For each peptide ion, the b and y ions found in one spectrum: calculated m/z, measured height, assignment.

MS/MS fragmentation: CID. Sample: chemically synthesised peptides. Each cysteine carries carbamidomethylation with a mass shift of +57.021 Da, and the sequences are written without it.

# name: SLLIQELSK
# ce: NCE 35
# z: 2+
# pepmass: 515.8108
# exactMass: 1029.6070
147.113/1 (y1)
201.123/28 (b2)
234.145/10 (y2)
302.669/1 (y5(2+))
314.207/31 (b3)
347.229/3 (y3)
359.211/1 (y6(2+))
415.753/36 (y7(2+))
427.292/19 (b4)
472.295/2 (y8(2+))
476.271/11 (y4)
555.350/5 (b5)
604.330/50 (y5)
684.393/3 (b6)
717.414/66 (y6)
797.477/13 (b7)
830.498/100 (y7)
884.509/5 (b8)
943.582/1 (y8)
$$$$

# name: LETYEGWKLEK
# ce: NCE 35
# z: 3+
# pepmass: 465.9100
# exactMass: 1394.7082
147.113/1 (y1)
195.123/1 (y3(2+))
243.134/9 (b2)
276.155/1 (y2)
344.182/1 (b3)
380.721/2 (y6(2+))
389.239/1 (y3)
445.243/1 (y7(2+))
504.245/1 (b8(2+))
507.245/1 (b4)
517.334/1 (y4)
526.774/4 (y8(2+))
560.787/1 (b9(2+))
577.298/100 (y9(2+))
625.309/1 (b10(2+))
636.288/1 (b5)
641.819/16 (y10(2+))
703.414/1 (y5)
760.435/1 (y6)
879.388/1 (b7)
889.478/1 (y7)
1007.483/1 (b8)
1120.567/1 (b9)
$$$$

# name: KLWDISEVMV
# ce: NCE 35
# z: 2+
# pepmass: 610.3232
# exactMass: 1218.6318
249.127/17 (y2)
348.195/5 (y3)
372.208/1 (b6(2+))
428.266/8 (b3)
436.729/3 (b7(2+))
477.238/4 (y4)
486.263/26 (b8(2+))
551.784/100 (b9(2+))
564.270/26 (y5)
656.377/27 (b5)
677.354/2 (y6)
743.409/4 (b6)
792.381/5 (y7)
872.451/10 (b7)
971.520/90 (b8)
978.460/1 (y8)
1102.560/33 (b9)
$$$$

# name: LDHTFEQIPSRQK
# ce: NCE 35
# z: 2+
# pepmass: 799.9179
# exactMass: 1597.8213
229.118/1 (b2)
275.171/1 (y2)
366.177/4 (b3)
372.172/1 (b6(2+))
431.272/2 (y3)
436.201/1 (b7(2+))
467.225/5 (b4)
493.275/1 (y8(2+))
518.305/3 (y4)
541.269/2 (b9(2+))
614.293/9 (b5)
615.357/66 (y5)
617.333/5 (y10(2+))
662.836/2 (b11(2+))
685.862/100 (y11(2+))
726.865/17 (b12(2+))
728.441/17 (y6)
743.336/13 (b6)
743.376/13 (y12(2+))
856.500/12 (y7)
871.394/15 (b7)
984.479/41 (b8)
985.543/24 (y8)
1081.531/2 (b9)
1132.611/13 (y9)
1168.563/1 (b10)
1233.659/10 (y10)
1324.664/5 (b11)
1370.718/1 (y11)
1452.723/1 (b12)
$$$$

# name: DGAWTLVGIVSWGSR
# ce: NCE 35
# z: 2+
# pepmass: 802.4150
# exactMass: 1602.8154
244.093/2 (b3)
262.151/2 (y2)
319.172/10 (y3)
430.172/5 (b4)
431.233/2 (y8(2+))
505.252/35 (y4)
531.220/4 (b5)
537.309/1 (y10(2+))
592.284/59 (y5)
644.304/22 (b6)
680.872/11 (y12(2+))
691.352/48 (y6)
716.391/5 (y13(2+))
743.372/43 (b7)
800.394/1 (b8)
861.458/100 (y8)
913.478/30 (b9)
960.526/55 (y9)
1012.546/38 (b10)
1073.610/17 (y10)
1099.578/27 (b11)
1174.658/17 (y11)
1285.658/4 (b12)
1342.679/8 (b13)
1360.737/3 (y12)
1429.711/3 (b14)
1431.774/1 (y13)
$$$$

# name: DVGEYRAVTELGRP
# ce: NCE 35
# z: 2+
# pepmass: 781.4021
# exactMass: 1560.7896
272.124/1 (b3)
272.172/1 (y2)
329.193/1 (y3)
396.188/1 (b7(2+))
401.167/1 (b4)
442.277/7 (y4)
496.246/1 (b9(2+))
499.791/1 (y9(2+))
560.767/1 (b10(2+))
564.230/1 (b5)
571.320/1 (y5)
581.322/22 (y10(2+))
617.309/1 (b11(2+))
645.820/1 (b12(2+))
645.844/1 (y11(2+))
672.367/3 (y6)
674.354/3 (y12(2+))
720.331/2 (b6)
723.870/100 (b13(2+))
723.889/100 (y13(2+))
771.436/2 (y7)
791.368/1 (b7)
842.473/5 (y8)
890.437/2 (b8)
991.484/1 (b9)
998.574/1 (y9)
1120.527/9 (b10)
1161.637/1 (y10)
1233.611/2 (b11)
1290.632/1 (b12)
1290.680/1 (y11)
1446.734/1 (b13)
1446.770/1 (y13)
$$$$

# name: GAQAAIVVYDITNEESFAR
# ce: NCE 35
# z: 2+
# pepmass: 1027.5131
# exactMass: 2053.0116
328.162/2 (b4)
393.224/12 (y3)
399.199/6 (b5)
480.257/35 (y4)
512.283/15 (b6)
533.762/1 (y9(2+))
591.275/3 (y10(2+))
609.299/24 (y5)
611.351/26 (b7)
672.807/2 (y11(2+))
710.420/37 (b8)
722.341/1 (y12(2+))
738.342/23 (y6)
828.417/3 (y14(2+))
852.385/84 (y7)
863.936/3 (y15(2+))
873.483/42 (b9)
899.455/2 (y16(2+))
953.432/63 (y8)
963.484/11 (y17(2+))
988.510/18 (b10)
999.002/4 (y18(2+))
1066.516/28 (y9)
1101.594/39 (b11)
1181.543/80 (y10)
1202.642/49 (b12)
1316.684/7 (b13)
1344.607/100 (y11)
1443.675/61 (y12)
1445.727/19 (b14)
1542.743/38 (y13)
1574.770/27 (b15)
1655.828/9 (y14)
1661.802/16 (b16)
1726.865/2 (y15)
1797.902/1 (y16)
1808.870/12 (b17)
1879.907/15 (b18)
$$$$

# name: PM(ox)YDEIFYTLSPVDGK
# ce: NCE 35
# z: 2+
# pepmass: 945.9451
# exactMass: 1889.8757
319.161/14 (y3)
408.159/12 (b3)
418.230/3 (y4)
490.258/5 (y9(2+))
515.282/61 (y5)
523.186/33 (b4)
602.314/84 (y6)
620.335/5 (y11(2+))
652.228/28 (b5)
715.398/24 (y7)
742.369/7 (y13(2+))
765.312/39 (b6)
816.446/80 (y8)
897.419/13 (y15(2+))
912.381/30 (b7)
979.509/65 (y9)
1075.444/25 (b8)
1126.578/100 (y10)
1176.492/18 (b9)
1239.662/27 (y11)
1289.576/21 (b10)
1368.705/18 (y12)
1376.608/26 (b11)
1473.661/5 (b12)
1483.731/10 (y13)
1572.729/4 (b13)
1646.795/25 (y14)
1687.756/13 (b14)
1744.777/2 (b15)
1793.830/1 (y15)
$$$$

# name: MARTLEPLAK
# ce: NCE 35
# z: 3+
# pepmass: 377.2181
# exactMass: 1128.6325
147.113/3 (y1)
166.121/1 (y3(2+))
180.097/1 (b3(2+))
203.085/3 (b2)
214.647/37 (y4(2+))
218.150/5 (y2)
279.168/1 (y5(2+))
287.163/8 (b5(2+))
331.234/4 (y3)
335.710/1 (y6(2+))
351.684/41 (b6(2+))
359.186/9 (b3)
386.234/1 (y7(2+))
400.210/4 (b7(2+))
428.287/72 (y4)
456.752/2 (b8(2+))
460.234/2 (b4)
464.285/13 (y8(2+))
492.271/4 (b9(2+))
499.803/100 (y9(2+))
557.329/10 (y5)
573.318/8 (b5)
670.413/1 (y6)
702.360/12 (b6)
771.461/1 (y7)
912.497/1 (b8)
$$$$